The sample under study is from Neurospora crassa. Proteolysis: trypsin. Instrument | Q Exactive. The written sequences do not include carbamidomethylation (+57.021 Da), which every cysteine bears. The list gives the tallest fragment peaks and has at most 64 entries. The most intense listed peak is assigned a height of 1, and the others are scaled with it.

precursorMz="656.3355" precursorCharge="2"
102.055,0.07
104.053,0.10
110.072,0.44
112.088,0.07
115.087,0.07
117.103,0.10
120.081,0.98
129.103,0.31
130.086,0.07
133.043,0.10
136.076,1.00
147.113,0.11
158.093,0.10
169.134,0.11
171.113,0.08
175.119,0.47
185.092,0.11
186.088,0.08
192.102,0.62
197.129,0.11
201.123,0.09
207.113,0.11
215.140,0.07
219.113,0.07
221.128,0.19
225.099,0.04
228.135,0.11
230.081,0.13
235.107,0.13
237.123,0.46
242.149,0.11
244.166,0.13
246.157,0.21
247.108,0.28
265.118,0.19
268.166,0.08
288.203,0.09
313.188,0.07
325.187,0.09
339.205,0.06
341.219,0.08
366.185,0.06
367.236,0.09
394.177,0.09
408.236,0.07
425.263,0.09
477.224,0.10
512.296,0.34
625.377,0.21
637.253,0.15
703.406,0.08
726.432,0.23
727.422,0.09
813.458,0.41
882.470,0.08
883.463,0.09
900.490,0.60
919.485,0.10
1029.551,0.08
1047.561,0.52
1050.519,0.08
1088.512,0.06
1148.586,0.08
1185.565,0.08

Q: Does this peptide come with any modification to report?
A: No modification to report.

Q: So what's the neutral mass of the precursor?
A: From (m/z − 1.00728) × 2 we get 1310.656 Da.

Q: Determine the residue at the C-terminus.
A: It is arginine (R).

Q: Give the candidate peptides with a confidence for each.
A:
1) YTFSSTLSHLR - high, 99%

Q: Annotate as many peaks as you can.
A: {"y1 +R": 175.119, "y2 +L": 288.203, "y3 +H": 425.263, "y4 +S": 512.296, "y5 +L": 625.377, "y5^2": 313.188, "y6 +T": 726.432, "y7 +S": 813.458, "y8 +S": 900.490, "y9 +F": 1047.561, "b2 +YT": 265.118, "y1-NH3": 158.093, "y3-NH3": 408.236, "y8-H2O": 882.470, "y8-NH3": 883.463, "y9-H2O": 1029.551, "b2-H2O": 247.108, "b3-H2O": 394.177, "a2": 237.123, "int(TL-H2O)": 197.129, "int(LS)": 201.123, "int(FS-CO)": 207.113, "int(TL)": 215.140, "int(SH)": 225.099, "int(FS)": 235.107, "imm H": 110.072, "imm R-NH3": 112.088, "imm F": 120.081, "imm Y": 136.076}

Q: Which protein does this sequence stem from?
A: DNA-directed RNA polymerase subunit beta (NCU05120, Q7RYF4), residues 539 to 549.